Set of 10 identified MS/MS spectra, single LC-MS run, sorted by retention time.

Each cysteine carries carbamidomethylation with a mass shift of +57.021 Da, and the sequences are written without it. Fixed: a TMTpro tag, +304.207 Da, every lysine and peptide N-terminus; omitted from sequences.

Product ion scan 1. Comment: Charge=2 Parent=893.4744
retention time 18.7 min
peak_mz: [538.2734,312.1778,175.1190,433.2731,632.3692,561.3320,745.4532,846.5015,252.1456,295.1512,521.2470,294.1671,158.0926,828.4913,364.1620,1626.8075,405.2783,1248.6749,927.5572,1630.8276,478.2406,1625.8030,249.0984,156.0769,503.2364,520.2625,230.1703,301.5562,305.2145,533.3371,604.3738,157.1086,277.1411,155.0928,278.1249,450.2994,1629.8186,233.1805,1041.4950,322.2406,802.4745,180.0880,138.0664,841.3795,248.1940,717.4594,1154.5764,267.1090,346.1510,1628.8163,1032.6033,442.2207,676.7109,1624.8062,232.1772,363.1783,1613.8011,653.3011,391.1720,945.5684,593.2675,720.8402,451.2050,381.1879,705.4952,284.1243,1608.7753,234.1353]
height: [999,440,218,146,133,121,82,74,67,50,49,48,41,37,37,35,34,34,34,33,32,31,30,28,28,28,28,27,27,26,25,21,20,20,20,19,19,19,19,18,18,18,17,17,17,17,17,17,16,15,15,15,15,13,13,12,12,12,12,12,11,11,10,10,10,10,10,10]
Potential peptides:
1. QQALTVSTDPEHR	99%
Precursor neutral mass: 1784.934 Da
Labelled peaks: y1 = 175.1190; y2 = 312.1778; y4 = 538.2734; y5 = 653.3011; y7 = 841.3795; y9 = 1041.4950; y9 2+ = 521.2470; y10 = 1154.5764; b1 = 433.2731; b2 = 561.3320; b3 = 632.3692; b4 = 745.4532; b5 = 846.5015; b6 = 945.5684; b7 = 1032.6033; b9 = 1248.6749; y1-H2O = 157.1086; y1-NH3 = 158.0926; y2-H2O = 294.1671; y2-NH3 = 295.1512; y4-H2O = 520.2625; b5-H2O = 828.4913; b6-H2O = 927.5572; a1 = 405.2783; a2 = 533.3371; a3 = 604.3738; a4 = 717.4594; internal EH-H2O = 249.0984; internal EH = 267.1090; internal PEH-H2O = 346.1510; internal PEH = 364.1620; tag ion = 305.2145

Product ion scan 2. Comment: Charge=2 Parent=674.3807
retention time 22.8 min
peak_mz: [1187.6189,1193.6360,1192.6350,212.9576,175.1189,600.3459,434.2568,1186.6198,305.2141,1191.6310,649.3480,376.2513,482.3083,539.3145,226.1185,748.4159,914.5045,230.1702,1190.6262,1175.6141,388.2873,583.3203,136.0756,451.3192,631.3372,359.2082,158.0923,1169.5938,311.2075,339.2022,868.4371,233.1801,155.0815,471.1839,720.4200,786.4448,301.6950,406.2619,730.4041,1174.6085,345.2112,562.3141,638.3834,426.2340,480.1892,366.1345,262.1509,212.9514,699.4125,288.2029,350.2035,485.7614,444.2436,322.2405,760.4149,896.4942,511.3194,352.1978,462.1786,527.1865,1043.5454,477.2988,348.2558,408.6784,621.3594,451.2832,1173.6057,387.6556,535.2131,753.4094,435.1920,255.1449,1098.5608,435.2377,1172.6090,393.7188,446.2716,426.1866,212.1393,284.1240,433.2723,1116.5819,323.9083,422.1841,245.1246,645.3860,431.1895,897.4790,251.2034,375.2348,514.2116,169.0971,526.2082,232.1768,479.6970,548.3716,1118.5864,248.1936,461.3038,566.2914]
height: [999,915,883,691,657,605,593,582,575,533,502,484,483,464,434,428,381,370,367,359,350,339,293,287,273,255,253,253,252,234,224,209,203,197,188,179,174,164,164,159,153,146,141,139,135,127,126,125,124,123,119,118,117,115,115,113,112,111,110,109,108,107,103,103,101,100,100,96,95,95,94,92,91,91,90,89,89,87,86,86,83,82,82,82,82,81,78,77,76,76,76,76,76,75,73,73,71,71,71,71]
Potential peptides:
1. EQSVPGALSR	99%
Precursor neutral mass: 1346.747 Da
Labelled peaks: y1 = 175.1189; y2 = 262.1509; y3 = 375.2348; y4 = 446.2716; y6 = 600.3459; y7 = 699.4125; y8 = 786.4448; y9 = 914.5045; b1 = 434.2568; b2 = 562.3141; b3 = 649.3480; b4 = 748.4159; y1-NH3 = 158.0923; y2-NH3 = 245.1246; y6-NH3 = 583.3203; y9-H2O = 896.4942; y9-NH3 = 897.4790; b3-H2O = 631.3372; b4-H2O = 730.4041; a1 = 406.2619; a4 = 720.4200; internal PGA = 226.1185; internal PGAL = 339.2022; internal PGALS = 426.2340; tag ion = 305.2141

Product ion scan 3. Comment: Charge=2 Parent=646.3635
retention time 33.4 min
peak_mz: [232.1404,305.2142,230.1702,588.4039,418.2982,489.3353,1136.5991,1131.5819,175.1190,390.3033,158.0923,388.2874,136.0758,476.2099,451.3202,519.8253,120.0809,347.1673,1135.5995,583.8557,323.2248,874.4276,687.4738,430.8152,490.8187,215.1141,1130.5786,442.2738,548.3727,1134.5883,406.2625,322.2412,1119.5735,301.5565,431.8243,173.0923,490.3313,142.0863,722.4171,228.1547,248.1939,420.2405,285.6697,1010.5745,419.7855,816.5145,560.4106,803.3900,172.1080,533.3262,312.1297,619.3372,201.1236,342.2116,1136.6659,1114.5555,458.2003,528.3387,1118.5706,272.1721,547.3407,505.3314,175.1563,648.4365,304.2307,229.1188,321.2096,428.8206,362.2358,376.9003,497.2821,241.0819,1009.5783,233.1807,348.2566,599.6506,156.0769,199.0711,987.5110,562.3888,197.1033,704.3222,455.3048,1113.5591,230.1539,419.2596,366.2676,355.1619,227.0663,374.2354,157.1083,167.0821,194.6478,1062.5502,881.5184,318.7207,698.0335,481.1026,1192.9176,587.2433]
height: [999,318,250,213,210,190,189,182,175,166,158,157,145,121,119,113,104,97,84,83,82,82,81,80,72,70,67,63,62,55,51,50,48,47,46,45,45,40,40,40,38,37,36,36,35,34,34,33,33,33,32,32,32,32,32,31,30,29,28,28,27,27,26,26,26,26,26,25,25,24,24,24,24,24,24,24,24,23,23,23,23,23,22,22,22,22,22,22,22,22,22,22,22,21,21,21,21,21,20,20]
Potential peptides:
1. IAVVEEDGR	99%
Precursor neutral mass: 1290.712 Da
Labelled peaks: y1 = 175.1190; y2 = 232.1404; y3 = 347.1673; y4 = 476.2099; y6 = 704.3222; y7 = 803.3900; y8 = 874.4276; b1 = 418.2982; b2 = 489.3353; b3 = 588.4039; b4 = 687.4738; b5 = 816.5145; y1-H2O = 157.1083; y1-NH3 = 158.0923; y2-NH3 = 215.1141; y4-H2O = 458.2003; y5-H2O = 587.2433; a1 = 390.3033; a3 = 560.4106; internal VE-CO = 201.1236; internal VE = 229.1188; tag ion = 305.2142

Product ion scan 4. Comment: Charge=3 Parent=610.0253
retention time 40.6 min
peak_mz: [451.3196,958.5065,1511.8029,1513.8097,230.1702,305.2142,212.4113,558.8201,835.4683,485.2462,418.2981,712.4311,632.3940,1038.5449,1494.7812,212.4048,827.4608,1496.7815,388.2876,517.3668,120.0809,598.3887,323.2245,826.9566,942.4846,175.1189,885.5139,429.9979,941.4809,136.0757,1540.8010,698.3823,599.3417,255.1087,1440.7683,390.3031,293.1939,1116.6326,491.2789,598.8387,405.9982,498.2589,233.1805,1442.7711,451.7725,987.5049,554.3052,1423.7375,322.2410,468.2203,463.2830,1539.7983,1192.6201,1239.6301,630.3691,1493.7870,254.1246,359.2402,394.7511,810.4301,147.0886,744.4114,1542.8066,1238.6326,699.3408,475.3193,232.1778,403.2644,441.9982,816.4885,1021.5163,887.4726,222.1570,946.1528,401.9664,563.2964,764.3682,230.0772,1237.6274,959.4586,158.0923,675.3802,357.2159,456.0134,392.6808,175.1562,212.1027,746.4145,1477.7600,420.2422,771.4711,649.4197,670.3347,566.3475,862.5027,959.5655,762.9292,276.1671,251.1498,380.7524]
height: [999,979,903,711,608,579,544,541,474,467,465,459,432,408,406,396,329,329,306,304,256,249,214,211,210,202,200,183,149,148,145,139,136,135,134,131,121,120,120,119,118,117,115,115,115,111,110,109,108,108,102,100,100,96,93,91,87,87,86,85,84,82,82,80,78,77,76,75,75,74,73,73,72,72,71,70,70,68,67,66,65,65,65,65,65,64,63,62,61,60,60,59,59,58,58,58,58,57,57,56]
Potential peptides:
1. LVDRNVDNFK	99%
Precursor neutral mass: 1827.054 Da
Labelled peaks: y1 = 451.3196; y2 = 598.3887; y3 = 712.4311; y4 = 827.4608; y7 2+ = 598.8387; b1 = 418.2981; b2 = 517.3668; b3 = 632.3940; b4 2+ = 394.7511; b5 2+ = 451.7725; b7 = 1116.6326; b7 2+ = 558.8201; y4-NH3 = 810.4301; b4-NH3 = 771.4711; b5-NH3 = 885.5139; a1 = 390.3031; internal VDRN = 485.2462; immonium F = 120.0809; tag ion = 305.2142; y7 2+ 13C = 599.3417

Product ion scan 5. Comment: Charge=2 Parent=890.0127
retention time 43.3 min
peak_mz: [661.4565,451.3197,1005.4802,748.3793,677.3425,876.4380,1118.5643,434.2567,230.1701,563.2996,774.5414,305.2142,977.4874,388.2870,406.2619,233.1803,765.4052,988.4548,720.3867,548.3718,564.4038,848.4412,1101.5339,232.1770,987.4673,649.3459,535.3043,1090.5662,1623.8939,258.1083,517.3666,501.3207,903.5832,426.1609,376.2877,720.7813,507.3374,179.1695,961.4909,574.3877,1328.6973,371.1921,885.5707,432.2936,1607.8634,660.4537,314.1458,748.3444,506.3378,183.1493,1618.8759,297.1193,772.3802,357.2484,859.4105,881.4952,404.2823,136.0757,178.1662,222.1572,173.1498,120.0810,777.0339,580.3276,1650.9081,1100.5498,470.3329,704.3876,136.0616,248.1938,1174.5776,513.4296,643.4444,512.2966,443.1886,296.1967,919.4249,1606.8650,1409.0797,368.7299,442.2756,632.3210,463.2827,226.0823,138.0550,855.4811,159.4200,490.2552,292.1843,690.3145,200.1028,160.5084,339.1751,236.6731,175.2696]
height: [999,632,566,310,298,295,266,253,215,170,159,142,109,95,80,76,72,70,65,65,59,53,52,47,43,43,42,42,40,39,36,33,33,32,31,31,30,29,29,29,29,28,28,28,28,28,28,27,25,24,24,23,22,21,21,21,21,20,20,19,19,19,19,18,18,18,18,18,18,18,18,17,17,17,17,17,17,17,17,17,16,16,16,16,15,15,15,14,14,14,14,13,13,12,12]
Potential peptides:
1. EENAQELPIK	99%
Precursor neutral mass: 1778.011 Da
Labelled peaks: y1 = 451.3197; y2 = 564.4038; y3 = 661.4565; y4 = 774.5414; y5 = 903.5832; b1 = 434.2567; b2 = 563.2996; b3 = 677.3425; b4 = 748.3793; b5 = 876.4380; b6 = 1005.4802; b7 = 1118.5643; b9 = 1328.6973; y3-H2O = 643.4444; y5-H2O = 885.5707; b5-NH3 = 859.4105; b6-H2O = 987.4673; b6-NH3 = 988.4548; b7-H2O = 1100.5498; b7-NH3 = 1101.5339; a1 = 406.2619; a2 = 535.3043; a3 = 649.3459; a4 = 720.3867; a5 = 848.4412; a6 = 977.4874; a7 = 1090.5662; parent-NH3 2+ = 881.4952; internal AQ = 200.1028; internal QE = 258.1083; internal NAQ = 314.1458; internal QEL = 371.1921; internal ENAQ = 443.1886; tag ion = 305.2142

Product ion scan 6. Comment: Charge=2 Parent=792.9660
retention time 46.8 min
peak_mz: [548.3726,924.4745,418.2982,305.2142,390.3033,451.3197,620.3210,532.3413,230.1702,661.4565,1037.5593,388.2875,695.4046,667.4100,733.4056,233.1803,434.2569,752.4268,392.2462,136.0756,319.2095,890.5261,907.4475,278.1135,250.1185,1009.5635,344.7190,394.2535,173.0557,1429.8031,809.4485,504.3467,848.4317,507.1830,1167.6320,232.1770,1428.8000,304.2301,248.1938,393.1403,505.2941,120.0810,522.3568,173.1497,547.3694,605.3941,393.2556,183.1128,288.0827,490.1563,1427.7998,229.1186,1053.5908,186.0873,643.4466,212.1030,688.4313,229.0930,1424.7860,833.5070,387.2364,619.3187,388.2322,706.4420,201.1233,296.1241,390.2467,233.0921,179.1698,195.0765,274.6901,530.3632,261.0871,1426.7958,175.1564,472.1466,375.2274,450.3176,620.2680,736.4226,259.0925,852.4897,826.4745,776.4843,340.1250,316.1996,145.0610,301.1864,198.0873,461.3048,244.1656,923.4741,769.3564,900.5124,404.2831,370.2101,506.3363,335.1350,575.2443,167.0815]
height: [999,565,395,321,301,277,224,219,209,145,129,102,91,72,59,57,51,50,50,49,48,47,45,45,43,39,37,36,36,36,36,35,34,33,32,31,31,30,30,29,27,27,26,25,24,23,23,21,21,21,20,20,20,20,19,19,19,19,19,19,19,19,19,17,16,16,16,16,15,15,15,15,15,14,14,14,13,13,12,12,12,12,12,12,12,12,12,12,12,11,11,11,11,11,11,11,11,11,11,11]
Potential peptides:
1. INYGGDIPK	99%
Precursor neutral mass: 1583.917 Da
Labelled peaks: y1 = 451.3197; y2 = 548.3726; y3 = 661.4565; y4 = 776.4843; y5 = 833.5070; y6 = 890.5261; y7 = 1053.5908; y8 = 1167.6320; b1 = 418.2982; b2 = 532.3413; b3 = 695.4046; b4 = 752.4268; b5 = 809.4485; b6 = 924.4745; b7 = 1037.5593; y2-H2O = 530.3632; y3-H2O = 643.4466; b6-NH3 = 907.4475; a1 = 390.3033; a2 = 504.3467; a3 = 667.4100; a7 = 1009.5635; internal GD-CO = 145.0610; internal GD = 173.0557; internal DI-CO = 201.1233; internal DI = 229.1186; internal NY-CO = 250.1185; internal NY = 278.1135; internal NYG = 335.1350; internal YGGD = 393.1403; immonium Y = 136.0756; tag ion = 305.2142

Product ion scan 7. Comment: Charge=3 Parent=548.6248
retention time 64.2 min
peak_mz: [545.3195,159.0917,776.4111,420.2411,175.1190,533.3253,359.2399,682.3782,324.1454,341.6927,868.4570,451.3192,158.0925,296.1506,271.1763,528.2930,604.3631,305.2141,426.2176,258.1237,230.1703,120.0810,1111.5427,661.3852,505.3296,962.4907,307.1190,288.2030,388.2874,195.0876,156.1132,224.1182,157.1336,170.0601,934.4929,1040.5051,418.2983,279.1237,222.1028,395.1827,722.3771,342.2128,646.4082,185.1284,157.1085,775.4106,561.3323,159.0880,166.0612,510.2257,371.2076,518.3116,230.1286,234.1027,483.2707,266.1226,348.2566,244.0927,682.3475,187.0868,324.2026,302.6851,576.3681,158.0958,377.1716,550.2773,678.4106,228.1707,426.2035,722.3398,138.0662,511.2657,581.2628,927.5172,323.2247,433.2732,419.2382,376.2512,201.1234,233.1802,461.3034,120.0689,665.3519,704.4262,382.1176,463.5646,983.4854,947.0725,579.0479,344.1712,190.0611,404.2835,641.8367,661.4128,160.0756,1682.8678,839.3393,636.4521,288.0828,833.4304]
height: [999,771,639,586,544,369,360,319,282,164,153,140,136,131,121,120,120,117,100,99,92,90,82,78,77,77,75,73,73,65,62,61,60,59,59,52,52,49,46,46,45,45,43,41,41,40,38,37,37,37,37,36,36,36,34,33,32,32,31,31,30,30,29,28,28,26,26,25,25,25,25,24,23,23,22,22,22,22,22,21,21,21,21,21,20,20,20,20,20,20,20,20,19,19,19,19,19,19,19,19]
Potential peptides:
1. DLAGDWHWALR	99%
Precursor neutral mass: 1642.853 Da
Labelled peaks: y1 = 175.1190; y2 = 288.2030; y3 = 359.2399; y4 = 545.3195; y5 = 682.3782; y5 2+ = 341.6927; y6 = 868.4570; y7 = 983.4854; y8 = 1040.5051; y9 = 1111.5427; b1 = 420.2411; b2 = 533.3253; b3 = 604.3631; b4 = 661.3852; b5 = 776.4111; b6 = 962.4907; b7 2+ = 550.2773; y1-H2O = 157.1085; y1-NH3 = 158.0925; y2-NH3 = 271.1763; y3-NH3 = 342.2128; y4-NH3 = 528.2930; y5-NH3 = 665.3519; y6-NH3 2+ = 426.2176; a2 = 505.3296; a3 = 576.3681; a6 = 934.4929; internal LA-CO = 157.1336; internal LA = 185.1284; internal WA-CO = 230.1286; internal AGD = 244.0927; internal WA = 258.1237; internal WH-CO = 296.1506; internal WH = 324.1454; internal WAL = 371.2076; internal HWA = 395.1827; internal WHW = 510.2257; internal WHWA = 581.2628; immonium W = 159.0917; tag ion = 305.2141

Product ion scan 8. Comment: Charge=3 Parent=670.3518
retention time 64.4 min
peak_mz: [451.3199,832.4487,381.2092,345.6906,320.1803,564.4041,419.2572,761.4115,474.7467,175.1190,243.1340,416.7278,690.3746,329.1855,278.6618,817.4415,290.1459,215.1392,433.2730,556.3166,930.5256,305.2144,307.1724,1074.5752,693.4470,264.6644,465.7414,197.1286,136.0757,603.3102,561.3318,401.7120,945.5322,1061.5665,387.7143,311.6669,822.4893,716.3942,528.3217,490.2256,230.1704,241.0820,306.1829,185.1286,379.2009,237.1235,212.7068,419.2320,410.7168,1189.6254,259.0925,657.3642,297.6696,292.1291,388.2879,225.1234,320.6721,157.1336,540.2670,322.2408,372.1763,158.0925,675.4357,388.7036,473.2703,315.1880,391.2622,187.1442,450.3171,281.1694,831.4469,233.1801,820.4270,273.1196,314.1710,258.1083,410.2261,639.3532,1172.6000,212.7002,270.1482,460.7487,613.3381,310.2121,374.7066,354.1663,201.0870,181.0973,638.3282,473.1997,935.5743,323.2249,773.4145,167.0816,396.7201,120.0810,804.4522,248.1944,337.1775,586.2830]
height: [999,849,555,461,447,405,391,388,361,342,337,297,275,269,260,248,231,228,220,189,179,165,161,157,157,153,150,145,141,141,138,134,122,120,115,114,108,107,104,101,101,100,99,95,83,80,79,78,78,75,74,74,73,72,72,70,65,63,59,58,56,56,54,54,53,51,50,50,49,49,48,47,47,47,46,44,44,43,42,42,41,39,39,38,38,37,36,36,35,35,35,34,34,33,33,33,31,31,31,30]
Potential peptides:
1. NHTYQMLTLLAEDR	99%
Precursor neutral mass: 2008.034 Da
Labelled peaks: y1 = 175.1190; y2 = 290.1459; y4 = 490.2256; y5 = 603.3102; y6 = 716.3942; y7 = 817.4415; y8 = 930.5256; y9 = 1061.5665; y10 = 1189.6254; b1 = 419.2572; b2 = 556.3166; b2 2+ = 278.6618; b3 = 657.3642; b3 2+ = 329.1855; b4 = 820.4270; b4 2+ = 410.7168; b5 2+ = 474.7467; b6 2+ = 540.2670; y1-NH3 = 158.0925; y2-NH3 = 273.1196; y4-NH3 = 473.1997; y5-NH3 = 586.2830; y10-NH3 = 1172.6000; b2-NH3 2+ = 270.1482; b3-H2O = 639.3532; b3-H2O 2+ = 320.1803; b3-NH3 2+ = 320.6721; b4-H2O 2+ = 401.7120; b5-H2O 2+ = 465.7414; b8-H2O 2+ = 638.3282; a1 = 391.2622; a2 = 528.3217; internal LAE = 314.1710; immonium Y = 136.0757; tag ion = 305.2144

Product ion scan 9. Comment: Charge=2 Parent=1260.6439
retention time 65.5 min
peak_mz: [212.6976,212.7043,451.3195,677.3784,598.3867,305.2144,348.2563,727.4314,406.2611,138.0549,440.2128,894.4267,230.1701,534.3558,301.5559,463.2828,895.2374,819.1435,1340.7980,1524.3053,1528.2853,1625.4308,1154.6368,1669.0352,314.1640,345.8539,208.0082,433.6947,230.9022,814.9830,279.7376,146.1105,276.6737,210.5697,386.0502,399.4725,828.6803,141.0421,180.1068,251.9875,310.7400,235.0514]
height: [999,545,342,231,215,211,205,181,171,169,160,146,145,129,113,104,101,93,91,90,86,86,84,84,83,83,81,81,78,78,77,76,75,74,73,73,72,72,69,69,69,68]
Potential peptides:
1. TGVDCGLSLDEENVEFK	90%
Precursor neutral mass: 2519.273 Da
Labelled peaks: y1 = 451.3195; y2 = 598.3867; y3 = 727.4314; b1 = 406.2611; b2 = 463.2828; b4 = 677.3784; b6 = 894.4267; a3 = 534.3558; tag ion = 305.2144

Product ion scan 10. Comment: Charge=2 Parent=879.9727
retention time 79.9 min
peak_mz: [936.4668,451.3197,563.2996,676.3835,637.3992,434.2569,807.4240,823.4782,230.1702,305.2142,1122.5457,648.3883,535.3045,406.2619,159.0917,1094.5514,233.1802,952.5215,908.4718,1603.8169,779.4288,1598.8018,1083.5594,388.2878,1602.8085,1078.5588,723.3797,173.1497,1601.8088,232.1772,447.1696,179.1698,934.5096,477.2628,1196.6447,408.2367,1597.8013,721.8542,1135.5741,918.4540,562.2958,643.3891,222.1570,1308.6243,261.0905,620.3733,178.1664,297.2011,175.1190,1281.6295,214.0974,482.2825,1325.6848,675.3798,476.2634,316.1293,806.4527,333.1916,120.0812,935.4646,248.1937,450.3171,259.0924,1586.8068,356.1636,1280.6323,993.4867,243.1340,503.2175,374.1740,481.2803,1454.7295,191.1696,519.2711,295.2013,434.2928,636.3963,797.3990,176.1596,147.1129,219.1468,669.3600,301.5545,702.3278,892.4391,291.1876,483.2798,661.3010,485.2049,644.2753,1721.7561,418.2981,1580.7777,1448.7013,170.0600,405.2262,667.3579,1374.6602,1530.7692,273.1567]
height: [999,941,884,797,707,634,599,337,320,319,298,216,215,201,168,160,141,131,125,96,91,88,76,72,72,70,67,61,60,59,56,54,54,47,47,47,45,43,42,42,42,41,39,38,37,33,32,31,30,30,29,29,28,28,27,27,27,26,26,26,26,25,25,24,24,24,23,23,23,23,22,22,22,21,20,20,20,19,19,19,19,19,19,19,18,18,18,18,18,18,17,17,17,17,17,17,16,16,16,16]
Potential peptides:
1. EELMEWWK	99%
Precursor neutral mass: 1757.931 Da
Labelled peaks: y1 = 451.3197; y2 = 637.3992; y3 = 823.4782; y4 = 952.5215; y5 = 1083.5594; y6 = 1196.6447; y7 = 1325.6848; b1 = 434.2569; b2 = 563.2996; b3 = 676.3835; b4 = 807.4240; b5 = 936.4668; b6 = 1122.5457; b7 = 1308.6243; y1-NH3 = 434.2928; y2-NH3 = 620.3733; y3-NH3 = 806.4527; y4-H2O = 934.5096; b5-H2O = 918.4540; a1 = 406.2619; a2 = 535.3045; a3 = 648.3883; a4 = 779.4288; a5 = 908.4718; a6 = 1094.5514; a7 = 1280.6323; internal EL = 243.1340; internal ME = 261.0905; internal EW = 316.1293; internal ELM-H2O = 356.1636; internal ELM = 374.1740; internal MEW = 447.1696; internal ELME = 503.2175; immonium W = 159.0917; tag ion = 305.2142; a7 13C = 1281.6295

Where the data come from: Sample: Rattus norvegicus. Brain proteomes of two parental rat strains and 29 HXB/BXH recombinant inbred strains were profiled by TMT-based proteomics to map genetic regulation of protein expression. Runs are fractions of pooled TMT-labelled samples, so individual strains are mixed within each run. Sample details: material: whole brain. The sample was digested using trypsin. Instrument = Orbitrap Fusion; fragmentation = HCD.